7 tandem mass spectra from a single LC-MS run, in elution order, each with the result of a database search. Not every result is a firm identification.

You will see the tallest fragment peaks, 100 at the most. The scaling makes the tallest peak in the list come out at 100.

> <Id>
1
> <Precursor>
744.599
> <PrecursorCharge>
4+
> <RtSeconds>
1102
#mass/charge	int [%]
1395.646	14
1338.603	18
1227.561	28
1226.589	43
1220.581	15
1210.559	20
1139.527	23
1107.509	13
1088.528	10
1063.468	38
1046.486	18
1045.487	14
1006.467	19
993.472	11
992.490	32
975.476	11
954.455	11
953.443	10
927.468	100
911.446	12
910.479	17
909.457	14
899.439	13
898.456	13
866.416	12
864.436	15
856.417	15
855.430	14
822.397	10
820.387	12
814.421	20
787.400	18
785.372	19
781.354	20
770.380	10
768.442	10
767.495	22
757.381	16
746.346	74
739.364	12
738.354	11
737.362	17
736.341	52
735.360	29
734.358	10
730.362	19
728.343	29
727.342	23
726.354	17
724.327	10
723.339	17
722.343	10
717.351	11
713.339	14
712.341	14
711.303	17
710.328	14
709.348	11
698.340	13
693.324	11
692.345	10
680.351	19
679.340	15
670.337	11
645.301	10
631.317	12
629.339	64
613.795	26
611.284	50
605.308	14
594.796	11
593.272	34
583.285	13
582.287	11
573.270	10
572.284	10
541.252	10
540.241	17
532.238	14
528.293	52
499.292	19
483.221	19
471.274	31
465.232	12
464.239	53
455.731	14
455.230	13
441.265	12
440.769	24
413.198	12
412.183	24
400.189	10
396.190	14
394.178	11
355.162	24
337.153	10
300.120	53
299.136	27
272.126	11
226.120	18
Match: GP(+15.99)P(+15.99)GAAGAP(+15.99)GPQGFQGPAGEP(+15.99)GEP(+15.99)GQTGPAGAR, 70%
Precursor neutral mass: 2974.367 Da
Ions assigned: 226.120 -> int(GPA) | 299.136 -> int(P(+15.99)GQ) | 300.120 -> int(GEP(+15.99)) | 355.162 -> int(P(+15.99)P(+15.99)GA) | 394.178 -> b(5)-H2O+ | 396.190 -> int(P(+15.99)GPQ) | 412.183 -> b(5)+ | 455.230 -> y(10)-H2O++ | 455.731 -> y(10)-NH3++ | 464.239 -> y(10)++ | 471.274 -> y(5)+ | 483.221 -> b(6)+ | 528.293 -> y(6)+ | 540.241 -> b(7)+ | 583.285 -> a(8)+ | 593.272 -> b(8)-H2O+ | 611.284 -> b(8)+ | 613.795 -> y(13)++ | 629.339 -> y(7)+ | 724.327 -> b(9)+ | 781.354 -> b(10)+ | 814.421 -> y(9)+ | 909.457 -> y(10)-H2O+ | 927.468 -> y(10)+ | 1006.467 -> b(12)+ | 1045.487 -> b(13)-H2O+ | 1046.486 -> b(13)-H2O+ 13C | 1063.468 -> b(13)+ | 1210.559 -> b(14)+ | 1226.589 -> y(13)+ | 1338.603 -> b(15)+ | 1395.646 -> b(16)+

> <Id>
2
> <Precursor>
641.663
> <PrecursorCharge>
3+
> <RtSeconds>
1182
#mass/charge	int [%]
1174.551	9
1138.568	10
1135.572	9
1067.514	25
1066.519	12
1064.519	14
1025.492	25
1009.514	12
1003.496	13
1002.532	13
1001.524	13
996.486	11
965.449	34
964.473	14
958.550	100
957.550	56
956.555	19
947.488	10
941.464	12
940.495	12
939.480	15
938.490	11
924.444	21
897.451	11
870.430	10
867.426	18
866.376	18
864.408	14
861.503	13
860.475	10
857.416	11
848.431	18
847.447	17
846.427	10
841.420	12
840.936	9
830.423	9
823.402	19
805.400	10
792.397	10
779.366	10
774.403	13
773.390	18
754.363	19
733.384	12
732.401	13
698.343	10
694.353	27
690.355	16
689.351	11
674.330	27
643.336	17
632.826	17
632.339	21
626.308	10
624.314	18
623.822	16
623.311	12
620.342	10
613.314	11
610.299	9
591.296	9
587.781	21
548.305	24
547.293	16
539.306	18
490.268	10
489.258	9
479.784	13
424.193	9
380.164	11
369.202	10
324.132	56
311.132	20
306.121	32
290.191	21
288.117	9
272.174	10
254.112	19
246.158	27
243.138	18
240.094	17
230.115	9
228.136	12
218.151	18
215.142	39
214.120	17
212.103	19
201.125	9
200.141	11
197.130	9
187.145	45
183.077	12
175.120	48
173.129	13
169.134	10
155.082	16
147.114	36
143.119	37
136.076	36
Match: LEATLQEEAAIQQEH(+57.02)R, 40%
Precursor neutral mass: 1921.967 Da
Ions assigned: 175.120 -> y(1)+ | 215.142 -> a(2)+ | 243.138 -> b(2)+ | 369.202 -> y(2)+ | 626.308 -> y(4)+ | 698.343 -> y(11)++ | 754.363 -> y(5)+ | 805.400 -> y(13)++ | 840.936 -> y(14)++ | 867.426 -> y(6)+ | 938.490 -> y(7)+ | 1009.514 -> y(8)+ | 1138.568 -> y(9)+

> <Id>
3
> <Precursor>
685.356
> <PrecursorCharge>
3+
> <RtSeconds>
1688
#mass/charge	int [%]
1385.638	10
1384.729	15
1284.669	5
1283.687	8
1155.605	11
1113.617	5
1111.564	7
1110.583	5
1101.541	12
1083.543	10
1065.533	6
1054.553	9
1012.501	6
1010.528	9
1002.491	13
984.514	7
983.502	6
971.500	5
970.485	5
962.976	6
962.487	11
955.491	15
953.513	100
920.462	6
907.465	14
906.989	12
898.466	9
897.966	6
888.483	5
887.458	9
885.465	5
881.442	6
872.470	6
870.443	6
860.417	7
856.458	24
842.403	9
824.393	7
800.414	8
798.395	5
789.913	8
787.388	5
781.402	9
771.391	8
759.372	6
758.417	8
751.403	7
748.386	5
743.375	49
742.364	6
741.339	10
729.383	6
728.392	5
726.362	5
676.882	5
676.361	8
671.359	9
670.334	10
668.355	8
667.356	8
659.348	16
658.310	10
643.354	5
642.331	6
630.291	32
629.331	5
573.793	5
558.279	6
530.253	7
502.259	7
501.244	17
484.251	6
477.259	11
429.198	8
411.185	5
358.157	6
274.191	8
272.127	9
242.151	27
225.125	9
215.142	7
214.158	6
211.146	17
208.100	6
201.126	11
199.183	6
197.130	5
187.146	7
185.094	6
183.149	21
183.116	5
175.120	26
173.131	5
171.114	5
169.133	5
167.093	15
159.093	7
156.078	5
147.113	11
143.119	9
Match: LQAYH(+57.02)TQTTPLIEYYR, 85%
Elemental formula: C94H140N24O28
Backbone bonds with an ion: 12 of 15
From protein: Adenylate kinase 2, mitochondrial (AK2, P54819)
Protein positions: 187-202
Taxon: Homo sapiens
Precursor neutral mass: 2053.046 Da
Ions assigned: 175.120 -> y(1)+ | 183.149 -> int(PL-CO) | 211.146 -> int(PL) | 214.158 -> a(2)+ | 225.125 -> b(2)-NH3+ | 242.151 -> b(2)+ | 477.259 -> y(7)++ | 501.244 -> y(3)+ | 630.291 -> y(4)+ | 642.331 -> y(10)++ | 670.334 -> b(5)+ | 743.375 -> y(5)+ | 771.391 -> b(6)+ | 789.913 -> y(12)++ | 856.458 -> y(6)+ | 881.442 -> b(7)-H2O+ | 953.513 -> y(7)+ | 1054.553 -> y(8)+ | 1083.543 -> b(9)-H2O+ | 1101.541 -> b(9)+ | 1155.605 -> y(9)+ | 1283.687 -> y(10)+ | 1384.729 -> y(11)+

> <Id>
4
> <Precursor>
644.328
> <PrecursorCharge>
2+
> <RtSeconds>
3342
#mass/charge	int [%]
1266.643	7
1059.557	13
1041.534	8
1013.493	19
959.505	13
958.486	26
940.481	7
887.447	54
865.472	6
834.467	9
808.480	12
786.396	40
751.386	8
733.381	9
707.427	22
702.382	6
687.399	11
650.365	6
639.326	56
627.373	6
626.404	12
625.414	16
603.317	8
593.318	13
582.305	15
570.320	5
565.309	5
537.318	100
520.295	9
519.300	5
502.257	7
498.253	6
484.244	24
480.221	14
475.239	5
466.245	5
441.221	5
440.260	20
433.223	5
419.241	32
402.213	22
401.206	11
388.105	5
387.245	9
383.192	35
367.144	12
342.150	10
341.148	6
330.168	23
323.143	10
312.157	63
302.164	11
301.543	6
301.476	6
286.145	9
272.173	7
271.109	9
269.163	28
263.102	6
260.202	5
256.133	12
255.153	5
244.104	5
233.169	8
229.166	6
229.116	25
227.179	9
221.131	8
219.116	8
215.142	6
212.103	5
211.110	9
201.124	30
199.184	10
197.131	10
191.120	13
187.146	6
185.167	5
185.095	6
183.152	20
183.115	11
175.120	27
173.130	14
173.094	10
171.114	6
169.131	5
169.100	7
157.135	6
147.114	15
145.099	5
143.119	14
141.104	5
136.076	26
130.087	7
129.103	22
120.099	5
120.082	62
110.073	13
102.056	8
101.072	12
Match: (+27.99)-TVTATFGYPFR, 90%
Elemental formula: C61H86N14O17
Backbone bonds with an ion: 8 of 10
From protein: Synaptophysin-like protein 1 (SYPL1, Q16563)
Protein positions: 73-83
Taxon: Homo sapiens
Precursor neutral mass: 1286.641 Da
Ions assigned: 102.056 -> a(1)+ | 120.082 -> immonium F | 136.076 -> immonium Y | 145.099 -> int(TA-CO) | 173.094 -> int(TA) | 175.120 -> y(1)+ | 201.124 -> a(2)+ | 211.110 -> b(2)-H2O+ | 229.116 -> b(2)+ | 312.157 -> b(3)-H2O+ | 330.168 -> b(3)+ | 383.192 -> b(4)-H2O+ | 401.206 -> b(4)+ | 402.213 -> y(3)-NH3+ | 419.241 -> y(3)+ | 484.244 -> b(5)-H2O+ | 502.257 -> b(5)+ | 582.305 -> y(4)+ | 639.326 -> y(5)+ | 786.396 -> y(6)+ | 887.447 -> y(7)+ | 940.481 -> y(8)-H2O+ | 958.486 -> y(8)+ | 1041.534 -> y(9)-H2O+

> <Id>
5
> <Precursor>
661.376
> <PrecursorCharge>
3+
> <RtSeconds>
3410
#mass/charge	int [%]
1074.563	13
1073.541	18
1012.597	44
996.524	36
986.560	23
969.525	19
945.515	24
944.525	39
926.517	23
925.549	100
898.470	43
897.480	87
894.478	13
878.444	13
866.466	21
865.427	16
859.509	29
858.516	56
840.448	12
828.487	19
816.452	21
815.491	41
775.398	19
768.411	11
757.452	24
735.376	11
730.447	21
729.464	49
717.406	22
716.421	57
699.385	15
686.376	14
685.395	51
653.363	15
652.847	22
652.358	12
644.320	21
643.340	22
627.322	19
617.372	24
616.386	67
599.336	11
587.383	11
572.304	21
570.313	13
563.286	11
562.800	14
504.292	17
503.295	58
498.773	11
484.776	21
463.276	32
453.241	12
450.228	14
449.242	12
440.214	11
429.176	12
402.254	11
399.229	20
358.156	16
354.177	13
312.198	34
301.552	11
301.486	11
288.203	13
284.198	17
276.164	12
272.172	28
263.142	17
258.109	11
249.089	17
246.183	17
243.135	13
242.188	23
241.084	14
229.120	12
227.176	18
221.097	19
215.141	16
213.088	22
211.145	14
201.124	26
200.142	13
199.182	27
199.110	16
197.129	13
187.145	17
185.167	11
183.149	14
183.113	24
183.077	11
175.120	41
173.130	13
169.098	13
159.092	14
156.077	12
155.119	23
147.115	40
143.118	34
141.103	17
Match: NSLK(+14.02)DLPDVQELITQVR, 65%; or NSLKD(+14.02)LPDVQELITQVR, 20%
Same sequence; the site is what is uncertain.
From protein: Signal recognition particle subunit SRP68 (SRP68, Q9UHB9)
Protein positions: 505-521
Taxon: Homo sapiens
Precursor neutral mass: 1981.106 Da
Ions assigned (best match): 175.120 -> y(1)+ | 440.214 -> int(PDVQ) | 449.242 -> b(8)++ | 484.776 -> y(8)-H2O++ | 498.773 -> b(9)++ | 503.295 -> y(4)+ | 562.800 -> b(10)++ | 572.304 -> b(5)+ | 616.386 -> y(5)+ | 627.322 -> b(11)++ | 685.395 -> b(6)+ | 729.464 -> y(6)+ | 858.516 -> y(7)+ | 897.480 -> b(8)+ | 969.525 -> y(8)-NH3+ | 986.560 -> y(8)+ | 996.524 -> b(9)+

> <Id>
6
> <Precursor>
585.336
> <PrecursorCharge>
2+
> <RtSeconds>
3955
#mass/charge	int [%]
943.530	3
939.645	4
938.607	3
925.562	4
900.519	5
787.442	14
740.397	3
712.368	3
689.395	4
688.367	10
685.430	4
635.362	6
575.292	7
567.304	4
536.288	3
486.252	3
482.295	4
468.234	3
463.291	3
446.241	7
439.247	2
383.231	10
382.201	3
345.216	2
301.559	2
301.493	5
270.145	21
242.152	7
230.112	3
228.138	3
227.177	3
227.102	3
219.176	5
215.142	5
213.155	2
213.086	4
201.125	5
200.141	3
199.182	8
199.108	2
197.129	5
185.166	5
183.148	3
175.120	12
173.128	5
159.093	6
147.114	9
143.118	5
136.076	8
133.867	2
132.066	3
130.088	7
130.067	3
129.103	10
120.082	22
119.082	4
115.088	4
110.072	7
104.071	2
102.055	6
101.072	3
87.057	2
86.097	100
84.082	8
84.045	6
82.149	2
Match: (+27.99)-GALIVLEGVDR, 80%
Precursor neutral mass: 1168.657 Da
Ions assigned: 84.045 -> immonium E-H2O | 86.097 -> immonium L/I | 102.055 -> immonium E | 175.120 -> y(1)+ | 199.182 -> int(LI-CO) | 227.177 -> int(LI) | 242.152 -> a(3)+ | 270.145 -> b(3)+ | 383.231 -> b(4)+ | 446.241 -> y(4)+ | 482.295 -> b(5)+ | 575.292 -> y(5)+ | 688.367 -> y(6)+ | 787.442 -> y(7)+ | 900.519 -> y(8)+

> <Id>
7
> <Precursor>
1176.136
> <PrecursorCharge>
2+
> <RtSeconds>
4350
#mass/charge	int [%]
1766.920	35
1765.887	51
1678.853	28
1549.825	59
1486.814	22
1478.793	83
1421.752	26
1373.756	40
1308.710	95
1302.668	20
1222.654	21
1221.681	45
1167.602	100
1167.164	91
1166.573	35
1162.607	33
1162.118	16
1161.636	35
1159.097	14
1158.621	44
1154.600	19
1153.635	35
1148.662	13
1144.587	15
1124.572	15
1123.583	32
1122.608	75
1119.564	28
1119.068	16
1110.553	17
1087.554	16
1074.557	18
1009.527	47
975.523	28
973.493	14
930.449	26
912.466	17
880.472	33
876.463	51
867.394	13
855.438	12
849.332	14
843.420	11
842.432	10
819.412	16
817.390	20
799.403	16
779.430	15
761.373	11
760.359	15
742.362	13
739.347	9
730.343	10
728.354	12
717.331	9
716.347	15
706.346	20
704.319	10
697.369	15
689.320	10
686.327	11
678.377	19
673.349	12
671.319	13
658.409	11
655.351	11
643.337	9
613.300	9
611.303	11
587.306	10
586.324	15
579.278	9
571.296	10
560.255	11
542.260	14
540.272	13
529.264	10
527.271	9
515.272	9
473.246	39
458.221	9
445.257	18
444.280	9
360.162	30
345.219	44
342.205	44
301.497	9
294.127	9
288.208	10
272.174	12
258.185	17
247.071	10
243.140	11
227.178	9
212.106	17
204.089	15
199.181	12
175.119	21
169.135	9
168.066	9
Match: none found
Precursor neutral mass: 2350.257 Da

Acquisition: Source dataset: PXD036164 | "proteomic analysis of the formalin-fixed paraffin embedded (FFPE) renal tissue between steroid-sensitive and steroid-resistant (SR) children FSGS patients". Material from Homo sapiens was analysed. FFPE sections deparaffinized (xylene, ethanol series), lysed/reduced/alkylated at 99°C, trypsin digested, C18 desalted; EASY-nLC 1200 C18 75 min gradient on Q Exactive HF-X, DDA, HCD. The sample: material: kidney biopsy, formalin-fixed paraffin-embedded; clinical group: focal segmental glomerulosclerosis (children). Protein digestion was performed with trypsin. Peptide fragmentation: HCD.